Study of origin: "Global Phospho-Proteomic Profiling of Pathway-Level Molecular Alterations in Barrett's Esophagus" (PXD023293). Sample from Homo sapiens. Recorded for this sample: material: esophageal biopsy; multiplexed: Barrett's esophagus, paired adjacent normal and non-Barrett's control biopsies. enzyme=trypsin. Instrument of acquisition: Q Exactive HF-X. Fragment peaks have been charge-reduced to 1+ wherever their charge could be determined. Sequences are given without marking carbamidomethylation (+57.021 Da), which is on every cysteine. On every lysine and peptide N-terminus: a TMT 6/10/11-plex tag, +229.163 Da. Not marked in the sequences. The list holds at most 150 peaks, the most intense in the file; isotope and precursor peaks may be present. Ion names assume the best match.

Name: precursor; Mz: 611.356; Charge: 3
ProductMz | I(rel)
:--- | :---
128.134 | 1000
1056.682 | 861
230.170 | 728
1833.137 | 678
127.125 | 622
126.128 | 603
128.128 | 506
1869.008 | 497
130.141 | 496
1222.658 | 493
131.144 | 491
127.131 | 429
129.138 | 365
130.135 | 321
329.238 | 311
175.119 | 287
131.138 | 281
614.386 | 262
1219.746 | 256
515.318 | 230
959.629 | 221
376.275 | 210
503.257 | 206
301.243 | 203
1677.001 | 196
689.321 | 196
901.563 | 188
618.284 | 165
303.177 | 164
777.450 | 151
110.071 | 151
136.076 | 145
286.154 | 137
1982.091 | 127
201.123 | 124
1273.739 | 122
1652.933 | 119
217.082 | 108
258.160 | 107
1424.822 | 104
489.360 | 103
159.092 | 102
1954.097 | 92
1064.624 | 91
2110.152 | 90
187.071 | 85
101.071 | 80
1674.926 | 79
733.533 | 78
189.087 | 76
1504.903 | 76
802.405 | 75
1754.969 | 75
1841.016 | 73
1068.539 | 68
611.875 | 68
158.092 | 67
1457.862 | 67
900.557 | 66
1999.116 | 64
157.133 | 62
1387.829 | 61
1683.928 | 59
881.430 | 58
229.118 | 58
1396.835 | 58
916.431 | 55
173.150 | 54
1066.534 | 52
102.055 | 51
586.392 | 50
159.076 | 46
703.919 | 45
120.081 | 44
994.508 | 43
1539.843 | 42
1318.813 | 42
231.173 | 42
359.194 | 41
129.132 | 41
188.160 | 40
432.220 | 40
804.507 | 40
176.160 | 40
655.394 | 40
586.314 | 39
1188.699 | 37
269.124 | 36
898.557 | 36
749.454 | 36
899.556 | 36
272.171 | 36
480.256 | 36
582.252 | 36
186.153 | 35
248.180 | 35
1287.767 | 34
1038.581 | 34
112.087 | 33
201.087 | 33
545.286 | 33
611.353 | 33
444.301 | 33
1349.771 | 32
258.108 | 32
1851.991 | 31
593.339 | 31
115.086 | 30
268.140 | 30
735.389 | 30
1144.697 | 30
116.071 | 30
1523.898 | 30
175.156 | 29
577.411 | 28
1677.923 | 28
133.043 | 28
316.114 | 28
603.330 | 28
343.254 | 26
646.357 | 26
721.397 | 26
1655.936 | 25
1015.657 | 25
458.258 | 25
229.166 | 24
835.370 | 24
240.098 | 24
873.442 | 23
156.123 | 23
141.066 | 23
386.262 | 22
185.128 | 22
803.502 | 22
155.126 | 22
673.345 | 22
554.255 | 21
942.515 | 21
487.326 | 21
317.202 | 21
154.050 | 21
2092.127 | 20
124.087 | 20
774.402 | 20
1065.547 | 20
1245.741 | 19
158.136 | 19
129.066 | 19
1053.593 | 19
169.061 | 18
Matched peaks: 175.119: y1 +R, 329.238: b1 +V, 1015.657: b5, 1144.697: b6 +E, 1273.739: b7 +E, 1457.862: b9 +LA, 158.092: y1-NH3, 286.154: y2-H2O, 301.243: a1, 1245.741: a7, 611.353: precursor^3, 102.055: E immonium, 112.087: R-NH3 immonium, 230.170: intact tag, 126.128: reporter ion, 127.125: reporter ion, 127.131: reporter ion, 128.128: reporter ion, 128.134: reporter ion, 129.132: reporter ion, 129.138: reporter ion, 130.135: reporter ion, 130.141: reporter ion, 131.138: reporter ion, 131.144: reporter ion, 231.173: intact tag+i
Peptide call: VSKLEEELAAER [0.90]
PTMs: only the fixed ones | Molecular formula: C74[13C]8H140N18[15N]2O26 | Calculated mass: 1831.0457 Da | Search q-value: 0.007 | Taxon: Homo sapiens | Order taken from the database: S2-E5, L8-A9, A10-E11